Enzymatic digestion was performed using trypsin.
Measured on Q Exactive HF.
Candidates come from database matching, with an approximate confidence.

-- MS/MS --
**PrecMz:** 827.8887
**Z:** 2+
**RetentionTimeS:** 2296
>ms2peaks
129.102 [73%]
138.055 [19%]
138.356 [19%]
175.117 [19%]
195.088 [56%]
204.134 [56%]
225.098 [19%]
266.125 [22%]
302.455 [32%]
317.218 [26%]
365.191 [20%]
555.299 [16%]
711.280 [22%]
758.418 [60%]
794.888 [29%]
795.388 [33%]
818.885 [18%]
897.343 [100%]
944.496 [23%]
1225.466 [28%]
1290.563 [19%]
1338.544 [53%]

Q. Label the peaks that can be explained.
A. 129.102 y1-H2O; 195.088 b2; 204.134 y2; 266.125 b3; 317.218 y3; 365.191 b4; 711.280 b7; 758.418 y7; 818.885 parent-H2O++; 897.343 b9; 944.496 y9; 1225.466 b12; 1290.563 y12; 1338.544 b13

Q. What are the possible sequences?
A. HGAVC(+57.02)ADGEPC(+57.02)ALIGK, probability 99%

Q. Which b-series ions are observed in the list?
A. b2, b3, b4, b7, b9, b12 and b13.

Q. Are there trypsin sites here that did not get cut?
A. Missed sites: 0.

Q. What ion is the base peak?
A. m/z 897.343 is labelled b9, which refers to the first 9 residues (HGAVCADGE), charge 1+.

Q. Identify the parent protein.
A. Uncharacterized protein (A0A7M7LNG6), residues 129 to 144 (other genes whose proteins hold it: 3).